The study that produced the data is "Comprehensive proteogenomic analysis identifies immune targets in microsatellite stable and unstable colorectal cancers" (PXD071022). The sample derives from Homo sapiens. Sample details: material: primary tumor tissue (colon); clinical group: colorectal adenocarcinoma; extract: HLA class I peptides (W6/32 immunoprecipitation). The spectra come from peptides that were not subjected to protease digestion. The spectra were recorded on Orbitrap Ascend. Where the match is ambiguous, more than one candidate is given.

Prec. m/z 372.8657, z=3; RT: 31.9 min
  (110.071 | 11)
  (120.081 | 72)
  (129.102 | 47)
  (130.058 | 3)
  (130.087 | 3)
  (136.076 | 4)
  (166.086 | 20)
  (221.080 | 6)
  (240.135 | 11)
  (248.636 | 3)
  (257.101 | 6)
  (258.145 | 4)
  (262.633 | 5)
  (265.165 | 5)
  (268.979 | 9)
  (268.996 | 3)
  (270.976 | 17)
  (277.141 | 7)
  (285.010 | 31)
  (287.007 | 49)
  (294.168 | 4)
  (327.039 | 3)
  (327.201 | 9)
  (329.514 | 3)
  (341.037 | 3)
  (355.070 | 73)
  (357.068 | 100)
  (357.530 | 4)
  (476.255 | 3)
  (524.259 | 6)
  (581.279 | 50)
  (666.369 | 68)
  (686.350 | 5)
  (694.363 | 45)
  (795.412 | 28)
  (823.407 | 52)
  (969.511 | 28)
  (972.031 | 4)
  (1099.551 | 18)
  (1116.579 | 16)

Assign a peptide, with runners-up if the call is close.
HRTEGLEKF
Certainty: 99%
Could also be: none

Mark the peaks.
  166.09 y1
  294.17 b2
  524.26 b4
  262.63 b4^2+
  581.28 b5
  694.36 b6
  823.41 b7
  476.26 b8^2+
  277.14 b2-NH3
  666.37 a6
  795.41 a7
  1116.58 p
  110.07 immonium H
  120.08 immonium F

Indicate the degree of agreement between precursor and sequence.
We calculate m/z 372.8647, so the error is +2.6 ppm.

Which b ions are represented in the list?
b2, b4, b5, b6, b7 and b8.

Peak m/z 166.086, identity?
m/z 166.086 is due to y1, that is, the last residue (F), charge 1+.